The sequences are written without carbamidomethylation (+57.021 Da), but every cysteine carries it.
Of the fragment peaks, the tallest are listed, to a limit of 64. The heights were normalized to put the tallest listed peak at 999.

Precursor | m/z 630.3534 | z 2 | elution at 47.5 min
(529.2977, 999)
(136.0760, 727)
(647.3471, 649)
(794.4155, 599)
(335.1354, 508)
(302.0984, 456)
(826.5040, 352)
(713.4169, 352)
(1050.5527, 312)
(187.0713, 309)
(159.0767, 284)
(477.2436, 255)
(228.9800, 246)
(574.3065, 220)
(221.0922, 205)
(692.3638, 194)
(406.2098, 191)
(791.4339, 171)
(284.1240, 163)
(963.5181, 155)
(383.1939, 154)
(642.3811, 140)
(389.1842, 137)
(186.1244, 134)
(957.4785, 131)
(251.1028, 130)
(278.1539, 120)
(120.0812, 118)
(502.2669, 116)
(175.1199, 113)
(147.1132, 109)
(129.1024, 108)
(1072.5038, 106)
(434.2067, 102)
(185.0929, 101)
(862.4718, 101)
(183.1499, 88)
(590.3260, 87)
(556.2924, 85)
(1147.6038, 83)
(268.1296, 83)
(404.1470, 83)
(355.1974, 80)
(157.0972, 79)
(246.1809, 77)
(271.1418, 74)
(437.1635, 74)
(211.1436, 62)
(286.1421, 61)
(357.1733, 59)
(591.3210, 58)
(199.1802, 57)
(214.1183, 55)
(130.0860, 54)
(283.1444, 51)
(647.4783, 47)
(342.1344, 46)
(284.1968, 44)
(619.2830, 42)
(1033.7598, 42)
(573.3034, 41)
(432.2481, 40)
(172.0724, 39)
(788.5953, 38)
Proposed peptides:
1. YGNVIAIPGEVK	0.99
Chemical formula: C58H94N14O17
Precursor error: +0.1 ppm
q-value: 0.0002
Order taken from the database: Y1-G2, G9-E10
Peak identities:
(529.2977, 999) = y5
(136.0760, 727) = Imm-Y
(647.3471, 649) = ?
(794.4155, 599) = ?
(335.1354, 508) = b3
(302.0984, 456) = ?
(826.5040, 352) = y8
(713.4169, 352) = y7
(1050.5527, 312) = ?
(187.0713, 309) = ?
(159.0767, 284) = ?
(477.2436, 255) = ?
(228.9800, 246) = ?
(574.3065, 220) = ?
(221.0922, 205) = b2
(692.3638, 194) = ?
(406.2098, 191) = a4
(791.4339, 171) = ?
(284.1240, 163) = int. PGE
(963.5181, 155) = ?
(383.1939, 154) = int. PGEV
(642.3811, 140) = y6
(389.1842, 137) = ?
(186.1244, 134) = ?
(957.4785, 131) = ?
(251.1028, 130) = ?
(278.1539, 120) = ?
(120.0812, 118) = ?
(502.2669, 116) = ?
(175.1199, 113) = ?
(147.1132, 109) = y1
(129.1024, 108) = y1-H2O
(1072.5038, 106) = ?
(434.2067, 102) = b4
(185.0929, 101) = ?
(862.4718, 101) = ?
(183.1499, 88) = ?
(590.3260, 87) = ?
(556.2924, 85) = ?
(1147.6038, 83) = ?
(268.1296, 83) = int. GEV-H2O
(404.1470, 83) = ?
(355.1974, 80) = ?
(157.0972, 79) = ?
(246.1809, 77) = y2
(271.1418, 74) = int. GNV
(437.1635, 74) = ?
(211.1436, 62) = ?
(286.1421, 61) = int. GEV
(357.1733, 59) = ?
(591.3210, 58) = ?
(199.1802, 57) = ?
(214.1183, 55) = ?
(130.0860, 54) = y1-NH3
(283.1444, 51) = ?
(647.4783, 47) = ?
(342.1344, 46) = ?
(284.1968, 44) = int. VIA
(619.2830, 42) = ?
(1033.7598, 42) = ?
(573.3034, 41) = ?
(432.2481, 40) = y4
(172.0724, 39) = ?
(788.5953, 38) = ?
Further peaks fit a co-eluting peptide: DADYFGLSSQR (2+, m/z 629.79): 175.1199 y1, 187.0713 b2, 302.0984 b3, 477.2436 y4, 590.3260 y5, 647.3471 y6, 794.4155 y7, 957.4785 y8, 1072.5038 y9

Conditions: Sample conditions: organism: Metallosphaera javensis; material: whole cells; treatment: none (host monoculture). Proteins were subjected to digestion with trypsin. For these measurements the instrument was Orbitrap Exploris 480 and fragmentation was done by HCD.